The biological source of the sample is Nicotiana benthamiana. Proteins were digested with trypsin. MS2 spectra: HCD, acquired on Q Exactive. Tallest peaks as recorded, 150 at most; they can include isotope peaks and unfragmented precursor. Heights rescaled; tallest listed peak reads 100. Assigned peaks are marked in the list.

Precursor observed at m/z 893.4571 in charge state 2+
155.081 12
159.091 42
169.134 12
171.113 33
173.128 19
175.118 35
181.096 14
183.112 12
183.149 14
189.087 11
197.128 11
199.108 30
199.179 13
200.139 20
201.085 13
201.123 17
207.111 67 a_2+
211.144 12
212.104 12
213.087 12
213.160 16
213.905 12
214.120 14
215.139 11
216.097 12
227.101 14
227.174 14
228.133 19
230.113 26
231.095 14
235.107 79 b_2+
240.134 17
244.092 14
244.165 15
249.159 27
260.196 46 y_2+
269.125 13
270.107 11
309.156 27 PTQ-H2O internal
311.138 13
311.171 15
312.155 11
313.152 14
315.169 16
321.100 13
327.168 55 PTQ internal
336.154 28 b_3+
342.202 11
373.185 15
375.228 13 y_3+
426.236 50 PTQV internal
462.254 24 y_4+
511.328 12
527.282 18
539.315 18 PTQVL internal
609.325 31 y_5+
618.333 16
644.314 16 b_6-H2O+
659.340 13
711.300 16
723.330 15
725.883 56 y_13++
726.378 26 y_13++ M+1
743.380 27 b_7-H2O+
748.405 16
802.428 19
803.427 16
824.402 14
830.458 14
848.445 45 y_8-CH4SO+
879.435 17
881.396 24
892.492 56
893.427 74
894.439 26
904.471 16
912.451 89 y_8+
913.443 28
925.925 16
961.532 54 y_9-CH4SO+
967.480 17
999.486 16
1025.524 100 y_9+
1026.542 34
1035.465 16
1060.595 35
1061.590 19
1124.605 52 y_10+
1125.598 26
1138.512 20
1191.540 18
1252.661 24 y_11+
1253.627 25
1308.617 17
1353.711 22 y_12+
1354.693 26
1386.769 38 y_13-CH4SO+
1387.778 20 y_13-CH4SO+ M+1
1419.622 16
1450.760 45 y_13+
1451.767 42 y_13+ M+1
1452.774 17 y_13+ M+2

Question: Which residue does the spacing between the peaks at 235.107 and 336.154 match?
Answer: The spacing of 101.047 matches threonine (T), whose residue mass is 101.048.

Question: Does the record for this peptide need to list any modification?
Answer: Yes. Present: oxidation on M10.

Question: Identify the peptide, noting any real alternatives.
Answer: SFTPTQVLGM[Oxidation]VFSDLK (almost certain, 99%)

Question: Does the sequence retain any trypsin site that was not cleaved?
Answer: The peptide contains none.

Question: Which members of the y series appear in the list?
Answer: y2, y3, y4, y5, y8, y9, y10, y11, y12 and y13.

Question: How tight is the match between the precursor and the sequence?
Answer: Theory gives m/z 893.4582; the error is then -1.2 ppm.